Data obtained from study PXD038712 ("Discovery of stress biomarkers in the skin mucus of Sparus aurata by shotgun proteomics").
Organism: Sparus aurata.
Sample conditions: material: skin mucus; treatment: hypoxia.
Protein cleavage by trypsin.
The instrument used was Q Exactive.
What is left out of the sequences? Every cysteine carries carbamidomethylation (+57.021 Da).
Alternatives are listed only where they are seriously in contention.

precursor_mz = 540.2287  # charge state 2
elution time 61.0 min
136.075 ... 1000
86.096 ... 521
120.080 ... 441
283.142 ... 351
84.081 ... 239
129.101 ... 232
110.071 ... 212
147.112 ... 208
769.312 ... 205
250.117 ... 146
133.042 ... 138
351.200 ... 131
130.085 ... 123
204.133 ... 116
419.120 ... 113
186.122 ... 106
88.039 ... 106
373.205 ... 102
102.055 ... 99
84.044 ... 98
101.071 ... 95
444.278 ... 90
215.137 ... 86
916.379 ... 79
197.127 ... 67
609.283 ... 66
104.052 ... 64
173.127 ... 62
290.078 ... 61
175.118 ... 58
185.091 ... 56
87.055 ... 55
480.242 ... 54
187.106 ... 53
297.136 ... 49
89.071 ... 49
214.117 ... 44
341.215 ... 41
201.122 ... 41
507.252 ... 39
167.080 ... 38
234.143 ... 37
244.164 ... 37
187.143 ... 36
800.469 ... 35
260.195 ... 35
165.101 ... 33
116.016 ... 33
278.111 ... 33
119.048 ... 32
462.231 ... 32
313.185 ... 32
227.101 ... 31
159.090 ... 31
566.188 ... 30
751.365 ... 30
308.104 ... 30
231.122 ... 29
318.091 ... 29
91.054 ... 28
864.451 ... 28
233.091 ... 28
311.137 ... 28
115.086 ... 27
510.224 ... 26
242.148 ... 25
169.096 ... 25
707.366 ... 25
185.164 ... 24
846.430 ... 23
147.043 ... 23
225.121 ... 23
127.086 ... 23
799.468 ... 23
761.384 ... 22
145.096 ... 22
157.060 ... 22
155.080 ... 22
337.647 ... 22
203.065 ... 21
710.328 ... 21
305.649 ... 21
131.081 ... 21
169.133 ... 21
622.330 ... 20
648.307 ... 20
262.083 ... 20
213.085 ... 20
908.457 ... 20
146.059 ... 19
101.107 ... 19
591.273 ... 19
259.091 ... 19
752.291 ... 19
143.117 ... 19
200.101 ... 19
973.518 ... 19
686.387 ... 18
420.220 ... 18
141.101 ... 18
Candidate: YFCEEFGK - almost certain, 99%
Precursor mass error: -0.1 ppm
Explained intensity: 54%
Bond coverage: 7 of 7
Protein: Heat shock protein 4b (HSPA4, A0A671WZR4)
Residues: 243-250
Protein's organism: Sparus aurata
Fragment annotation: 84.044 -> immonium E-H2O; 84.081 -> immonium K-NH3; 101.107 -> immonium K; 102.055 -> immonium E; 120.080 -> immonium F; 129.101 -> y1-H2O+; 130.085 -> y1-NH3+; 133.042 -> immonium C(cam); 136.075 -> immonium Y; 147.112 -> y1+; 186.122 -> y2-H2O+; 187.106 -> y2-NH3+; 204.133 -> y2+; 283.142 -> a2+; 311.137 -> b2+; 351.200 -> y3+; 419.120 -> int. CEE; 462.231 -> y4-H2O+; 480.242 -> y4+; 566.188 -> int. FCEE; 591.273 -> y5-H2O+; 609.283 -> y5+; 752.291 -> y6-NH3+; 769.312 -> y6+; 916.379 -> y7+